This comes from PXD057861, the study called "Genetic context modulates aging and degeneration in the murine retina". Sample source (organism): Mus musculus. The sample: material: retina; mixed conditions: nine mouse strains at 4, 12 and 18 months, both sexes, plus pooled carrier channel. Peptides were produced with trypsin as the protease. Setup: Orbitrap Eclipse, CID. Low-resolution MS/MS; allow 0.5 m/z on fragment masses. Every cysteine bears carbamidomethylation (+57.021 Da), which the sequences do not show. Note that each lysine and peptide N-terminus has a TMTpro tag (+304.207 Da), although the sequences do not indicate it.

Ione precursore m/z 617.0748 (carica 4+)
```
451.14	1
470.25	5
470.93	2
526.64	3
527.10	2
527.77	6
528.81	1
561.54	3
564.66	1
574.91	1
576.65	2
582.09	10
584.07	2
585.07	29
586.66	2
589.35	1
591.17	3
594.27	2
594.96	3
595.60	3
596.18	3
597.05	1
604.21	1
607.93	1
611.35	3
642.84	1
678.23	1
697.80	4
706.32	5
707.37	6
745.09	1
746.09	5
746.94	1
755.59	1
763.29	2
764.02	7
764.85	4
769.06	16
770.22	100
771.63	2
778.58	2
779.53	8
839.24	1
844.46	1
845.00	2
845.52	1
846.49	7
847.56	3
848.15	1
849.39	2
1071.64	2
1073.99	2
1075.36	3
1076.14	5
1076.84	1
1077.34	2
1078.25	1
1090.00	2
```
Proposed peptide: AKEDETEDRGDCK
Conf.: secure, 99%
PTMs: only the fixed ones
Monoisotopic mass: 2464.2686 Da
Error: +0.6 ppm
Backbone bonds with an ion: 4 of 12
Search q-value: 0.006
Precursor neutral mass: 2464.270 Da
Peak assignments: 527.77 is y6++ | 611.35 is y2 | 706.32 is b7++ | 707.37 is y9++ | 764.02 is b8++